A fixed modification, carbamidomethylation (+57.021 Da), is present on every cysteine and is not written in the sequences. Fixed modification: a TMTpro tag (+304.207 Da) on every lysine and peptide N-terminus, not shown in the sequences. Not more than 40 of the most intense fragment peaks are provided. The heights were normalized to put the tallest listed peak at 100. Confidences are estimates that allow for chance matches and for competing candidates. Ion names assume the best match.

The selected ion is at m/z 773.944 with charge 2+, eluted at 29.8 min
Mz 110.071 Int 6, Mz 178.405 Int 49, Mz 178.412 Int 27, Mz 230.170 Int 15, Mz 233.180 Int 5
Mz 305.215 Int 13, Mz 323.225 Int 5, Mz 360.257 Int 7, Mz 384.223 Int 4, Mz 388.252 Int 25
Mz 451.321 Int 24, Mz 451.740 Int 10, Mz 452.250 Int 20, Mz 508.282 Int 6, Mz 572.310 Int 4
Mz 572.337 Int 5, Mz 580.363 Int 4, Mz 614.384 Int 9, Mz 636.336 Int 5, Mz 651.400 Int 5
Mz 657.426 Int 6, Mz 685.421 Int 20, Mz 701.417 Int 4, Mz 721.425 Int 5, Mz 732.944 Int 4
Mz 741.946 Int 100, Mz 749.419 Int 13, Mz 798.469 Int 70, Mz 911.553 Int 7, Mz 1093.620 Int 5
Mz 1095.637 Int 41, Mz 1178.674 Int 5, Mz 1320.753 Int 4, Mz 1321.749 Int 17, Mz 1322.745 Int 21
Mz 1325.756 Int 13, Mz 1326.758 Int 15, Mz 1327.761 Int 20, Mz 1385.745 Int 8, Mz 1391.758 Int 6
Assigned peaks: 451.321 -> y_1; 614.384 -> y_2; 701.417 -> y_3; 798.469 -> y_4; 911.553 -> y_5; 1095.637 -> y_7; 452.250 -> b_1; 636.336 -> b_3; 749.419 -> b_4; 572.337 -> b_3-64; 685.421 -> b_4-64; 721.425 -> a_4; 741.946 -> parent-64^2+; 305.215 -> cleaved tag
Best candidate: M[Oxidation]PSLPSYK (secure, 99%)
Modified residues: oxidation on M1 | Calculated monoisotopic mass: 1545.8722 Da | Cleavages seen: 6 of 7 | Protein: Transketolase (TKT, P29401) | Measured neutral mass: 1545.873 Da

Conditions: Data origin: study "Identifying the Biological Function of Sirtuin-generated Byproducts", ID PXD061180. Organism of origin: Homo sapiens. The study asks whether O-acetyl-ADP-ribose, a byproduct of sirtuin deacetylation, and related metabolites bind proteins. HCT116 cell lysates were treated with water or each metabolite, heated over a temperature gradient, and the soluble proteome was quantified in one TMTpro multiplex using a proteome integral solubility (PISA) assay. The runs are basic reversed-phase fractions of that single multiplex. Sample details: strain: HCT116; material: cell lysate; extract: soluble fraction after 48-58 °C heat gradient; multiplexed treatments: water control, O-acetyl-ADP-ribose, ADP-ribose, nicotinamide, NAD, AMP (1 mM each). Digestion was done with trypsin. Instrument: Orbitrap Fusion Lumos (fragmentation by HCD).